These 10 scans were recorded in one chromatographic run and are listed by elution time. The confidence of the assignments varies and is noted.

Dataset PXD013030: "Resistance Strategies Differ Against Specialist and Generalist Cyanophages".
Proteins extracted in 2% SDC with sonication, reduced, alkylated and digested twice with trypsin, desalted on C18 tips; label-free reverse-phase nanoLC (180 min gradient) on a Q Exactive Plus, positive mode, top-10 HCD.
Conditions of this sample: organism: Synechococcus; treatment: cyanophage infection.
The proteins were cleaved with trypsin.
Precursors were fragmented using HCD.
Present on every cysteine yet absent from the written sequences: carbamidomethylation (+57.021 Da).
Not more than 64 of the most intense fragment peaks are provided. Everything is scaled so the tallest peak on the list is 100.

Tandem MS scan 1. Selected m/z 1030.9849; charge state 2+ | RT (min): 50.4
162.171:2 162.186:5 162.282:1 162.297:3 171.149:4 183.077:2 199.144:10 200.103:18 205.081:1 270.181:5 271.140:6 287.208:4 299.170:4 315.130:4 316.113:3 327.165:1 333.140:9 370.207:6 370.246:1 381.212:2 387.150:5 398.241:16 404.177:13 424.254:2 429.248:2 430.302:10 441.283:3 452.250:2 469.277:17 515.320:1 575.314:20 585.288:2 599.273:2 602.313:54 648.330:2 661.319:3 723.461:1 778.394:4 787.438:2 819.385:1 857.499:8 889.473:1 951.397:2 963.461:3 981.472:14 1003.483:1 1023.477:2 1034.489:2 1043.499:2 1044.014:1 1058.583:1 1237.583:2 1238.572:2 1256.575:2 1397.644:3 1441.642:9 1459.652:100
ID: none found
Precursor neutral mass: 2059.955 Da

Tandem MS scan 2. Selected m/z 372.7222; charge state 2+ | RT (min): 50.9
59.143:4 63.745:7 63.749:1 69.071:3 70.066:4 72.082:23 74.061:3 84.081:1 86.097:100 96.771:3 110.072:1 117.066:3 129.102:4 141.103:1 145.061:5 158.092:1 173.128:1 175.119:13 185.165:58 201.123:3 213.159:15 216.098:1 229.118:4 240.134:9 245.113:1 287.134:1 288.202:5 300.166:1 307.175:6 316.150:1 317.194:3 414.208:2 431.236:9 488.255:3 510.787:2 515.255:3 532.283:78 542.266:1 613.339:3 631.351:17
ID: IVTNAAR, probability 0.60; or LVTNAAR, probability 0.30
The sequence fits with Ile and with Leu.
Precursor neutral mass: 743.430 Da
Fragment matches (first sequence):
y1 +R: 175.119
y3 +AA: 317.194
y4 +N: 431.236
y5 +T: 532.283
y6 +V: 631.351
b2 +IV: 213.159
y1-NH3: 158.092
y3-NH3: 300.166
y4-NH3: 414.208
y5-NH3: 515.255
y6-H2O: 613.339
y6-H2O^2: 307.175
a2: 185.165
int. VT-CO: 173.128
int. VT: 201.123
int. TN: 216.098
int. TNA: 287.134
imm(V): 72.082
imm(T): 74.061
imm(L/I): 86.097

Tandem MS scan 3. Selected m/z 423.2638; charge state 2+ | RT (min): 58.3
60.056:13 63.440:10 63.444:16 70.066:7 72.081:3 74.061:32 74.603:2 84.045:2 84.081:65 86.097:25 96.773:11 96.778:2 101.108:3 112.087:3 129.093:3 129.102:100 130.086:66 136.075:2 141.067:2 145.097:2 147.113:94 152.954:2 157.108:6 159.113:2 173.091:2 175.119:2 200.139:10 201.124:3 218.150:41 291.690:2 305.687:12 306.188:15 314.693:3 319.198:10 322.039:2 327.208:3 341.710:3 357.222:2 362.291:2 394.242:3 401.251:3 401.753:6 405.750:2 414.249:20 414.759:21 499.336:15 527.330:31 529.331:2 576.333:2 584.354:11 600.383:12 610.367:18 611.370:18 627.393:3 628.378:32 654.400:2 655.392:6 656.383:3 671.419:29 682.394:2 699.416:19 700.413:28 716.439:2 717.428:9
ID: RVTGLTAK, probability 0.80
Precursor neutral mass: 844.513 Da
Fragment matches:
y1 +K: 147.113
y2 +A: 218.150
y3 +T: 319.198
b3 +RVT: 357.222
b4 +G: 414.249
b5 +L: 527.330
b6 +T: 628.378
b6^2: 314.693
b7 +A: 699.416
y1-H2O: 129.102
y1-NH3: 130.086
y2-H2O: 200.139
y2-NH3: 201.124
b6-H2O: 610.367
b6-H2O^2: 305.687
b7-NH3: 682.394
a5: 499.336
a6: 600.383
a7: 671.419
int. TA-CO: 145.097
int. TA: 173.091
imm(V): 72.081
imm(T): 74.061
imm(K-NH3): 84.081
imm(L/I): 86.097
imm(K): 101.108
imm(R-NH3): 112.087

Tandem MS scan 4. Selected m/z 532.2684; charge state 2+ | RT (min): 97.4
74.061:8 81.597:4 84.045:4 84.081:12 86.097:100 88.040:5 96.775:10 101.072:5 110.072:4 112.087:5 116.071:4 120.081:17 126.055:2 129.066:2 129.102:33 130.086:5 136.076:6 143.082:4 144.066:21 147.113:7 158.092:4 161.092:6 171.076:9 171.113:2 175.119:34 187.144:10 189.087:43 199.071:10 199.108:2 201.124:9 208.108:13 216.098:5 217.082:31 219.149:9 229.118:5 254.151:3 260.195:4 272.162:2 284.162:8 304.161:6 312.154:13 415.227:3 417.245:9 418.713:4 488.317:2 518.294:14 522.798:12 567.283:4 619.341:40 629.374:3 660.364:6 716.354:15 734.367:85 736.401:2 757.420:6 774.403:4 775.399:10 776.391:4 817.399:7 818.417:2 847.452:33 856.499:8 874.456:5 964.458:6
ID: DTIDTTLER, probability 0.99
Share of listed intensity explained: 62%
Precursor neutral mass: 1062.522 Da
Fragment matches:
y1 +R: 175.119
y2 +E: 304.161
y3 +L: 417.245
y4 +T: 518.294
y5 +T: 619.341
y6 +D: 734.367
y7 +I: 847.452
b2 +DT: 217.082
y1-NH3: 158.092
y6-H2O: 716.354
y7-H2O^2: 415.227
b2-H2O: 199.071
b3-H2O: 312.154
a1: 88.040
a2: 189.087
int. ID-CO: 201.124
int. ID: 229.118
imm(T): 74.061
imm(E-H2O): 84.045
imm(L/I): 86.097
imm(R-NH3): 112.087

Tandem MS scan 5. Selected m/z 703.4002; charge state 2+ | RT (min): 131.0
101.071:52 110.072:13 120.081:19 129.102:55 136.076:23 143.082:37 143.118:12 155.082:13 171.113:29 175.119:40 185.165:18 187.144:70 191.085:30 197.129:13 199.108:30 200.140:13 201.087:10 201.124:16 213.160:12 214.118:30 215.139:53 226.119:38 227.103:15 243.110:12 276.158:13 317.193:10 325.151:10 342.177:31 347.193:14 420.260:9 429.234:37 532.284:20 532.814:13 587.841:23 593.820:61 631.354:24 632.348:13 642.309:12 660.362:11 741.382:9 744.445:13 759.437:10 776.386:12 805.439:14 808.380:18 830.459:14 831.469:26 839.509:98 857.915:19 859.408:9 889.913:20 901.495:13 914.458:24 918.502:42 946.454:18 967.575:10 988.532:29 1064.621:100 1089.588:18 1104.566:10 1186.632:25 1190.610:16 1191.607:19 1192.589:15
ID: VNQPQPGAALLAAR, probability 0.90
Share of listed intensity explained: 28%
Precursor neutral mass: 1404.786 Da
Fragment matches:
y1 +R: 175.119
y3 +AA: 317.193
y9: 839.509
y9^2: 420.260
y10 +Q: 967.575
y11 +P: 1064.621
y11^2: 532.814
b2 +VN: 214.118
b3 +Q: 342.177
b3-NH3: 325.151
int. PGA: 226.119
imm(Q): 101.071

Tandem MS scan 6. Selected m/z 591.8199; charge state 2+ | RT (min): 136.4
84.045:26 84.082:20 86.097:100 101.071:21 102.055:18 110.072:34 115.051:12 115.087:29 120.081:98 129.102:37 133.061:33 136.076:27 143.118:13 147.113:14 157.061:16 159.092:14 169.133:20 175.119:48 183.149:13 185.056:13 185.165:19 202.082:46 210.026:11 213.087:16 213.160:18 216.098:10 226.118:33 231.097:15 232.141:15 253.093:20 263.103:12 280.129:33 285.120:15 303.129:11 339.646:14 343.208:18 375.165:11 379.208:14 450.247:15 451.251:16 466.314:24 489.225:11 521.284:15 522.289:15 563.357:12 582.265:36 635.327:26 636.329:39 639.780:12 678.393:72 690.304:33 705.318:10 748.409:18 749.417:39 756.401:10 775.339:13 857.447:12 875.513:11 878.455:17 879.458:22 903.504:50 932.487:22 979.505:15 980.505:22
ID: no peptide assigned
Precursor neutral mass: 1181.625 Da

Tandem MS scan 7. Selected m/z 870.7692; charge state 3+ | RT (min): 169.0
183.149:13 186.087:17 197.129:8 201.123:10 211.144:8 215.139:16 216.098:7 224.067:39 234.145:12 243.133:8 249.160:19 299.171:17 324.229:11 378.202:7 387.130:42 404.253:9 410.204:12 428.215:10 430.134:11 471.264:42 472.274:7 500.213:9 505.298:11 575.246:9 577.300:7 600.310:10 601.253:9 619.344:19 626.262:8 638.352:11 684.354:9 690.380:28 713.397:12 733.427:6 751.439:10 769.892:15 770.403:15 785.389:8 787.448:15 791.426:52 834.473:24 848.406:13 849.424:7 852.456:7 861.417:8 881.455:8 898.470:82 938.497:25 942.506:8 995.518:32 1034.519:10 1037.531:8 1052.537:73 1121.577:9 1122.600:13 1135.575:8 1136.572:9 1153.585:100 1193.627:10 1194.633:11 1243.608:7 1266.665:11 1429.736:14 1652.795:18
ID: none found
Precursor neutral mass: 2609.286 Da

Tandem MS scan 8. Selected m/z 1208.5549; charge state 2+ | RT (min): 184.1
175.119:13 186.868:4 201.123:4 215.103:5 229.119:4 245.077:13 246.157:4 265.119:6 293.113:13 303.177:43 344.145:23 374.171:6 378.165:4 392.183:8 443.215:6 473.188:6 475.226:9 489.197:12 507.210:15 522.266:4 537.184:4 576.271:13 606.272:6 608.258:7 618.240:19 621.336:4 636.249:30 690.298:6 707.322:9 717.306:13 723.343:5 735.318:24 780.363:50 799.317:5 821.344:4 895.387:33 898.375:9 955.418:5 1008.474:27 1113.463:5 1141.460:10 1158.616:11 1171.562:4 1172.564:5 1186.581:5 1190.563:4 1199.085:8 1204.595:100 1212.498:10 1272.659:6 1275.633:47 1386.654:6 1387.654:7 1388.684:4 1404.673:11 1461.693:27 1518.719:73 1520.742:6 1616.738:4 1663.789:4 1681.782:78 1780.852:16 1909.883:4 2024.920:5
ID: unidentified
Precursor neutral mass: 2415.095 Da

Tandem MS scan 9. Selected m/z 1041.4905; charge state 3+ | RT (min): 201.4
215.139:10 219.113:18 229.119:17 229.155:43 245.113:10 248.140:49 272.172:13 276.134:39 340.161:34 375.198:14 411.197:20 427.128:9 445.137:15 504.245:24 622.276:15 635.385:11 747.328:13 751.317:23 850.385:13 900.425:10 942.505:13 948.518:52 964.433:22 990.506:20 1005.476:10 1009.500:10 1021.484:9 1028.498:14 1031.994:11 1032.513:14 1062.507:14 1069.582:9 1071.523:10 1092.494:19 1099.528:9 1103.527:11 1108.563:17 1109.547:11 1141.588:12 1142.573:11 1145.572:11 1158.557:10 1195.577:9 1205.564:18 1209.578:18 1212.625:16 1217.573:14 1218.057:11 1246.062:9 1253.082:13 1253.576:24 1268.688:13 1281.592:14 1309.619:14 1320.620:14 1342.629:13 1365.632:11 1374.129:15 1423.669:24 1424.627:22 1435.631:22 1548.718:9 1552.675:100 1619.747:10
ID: unassigned
Precursor neutral mass: 3121.450 Da

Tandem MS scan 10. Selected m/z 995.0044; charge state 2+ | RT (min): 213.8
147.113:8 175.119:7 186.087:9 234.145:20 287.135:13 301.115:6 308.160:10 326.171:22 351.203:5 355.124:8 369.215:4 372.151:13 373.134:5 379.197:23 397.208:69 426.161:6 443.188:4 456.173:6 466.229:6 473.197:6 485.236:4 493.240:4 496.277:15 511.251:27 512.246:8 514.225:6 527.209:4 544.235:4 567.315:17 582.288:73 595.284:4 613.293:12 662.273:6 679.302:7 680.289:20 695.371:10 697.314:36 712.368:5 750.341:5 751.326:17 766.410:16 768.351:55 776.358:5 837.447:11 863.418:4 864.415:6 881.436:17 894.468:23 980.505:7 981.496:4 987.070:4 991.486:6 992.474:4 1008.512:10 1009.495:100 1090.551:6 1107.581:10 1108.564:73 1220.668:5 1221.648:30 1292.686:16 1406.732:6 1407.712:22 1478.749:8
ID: none found
Precursor neutral mass: 1987.994 Da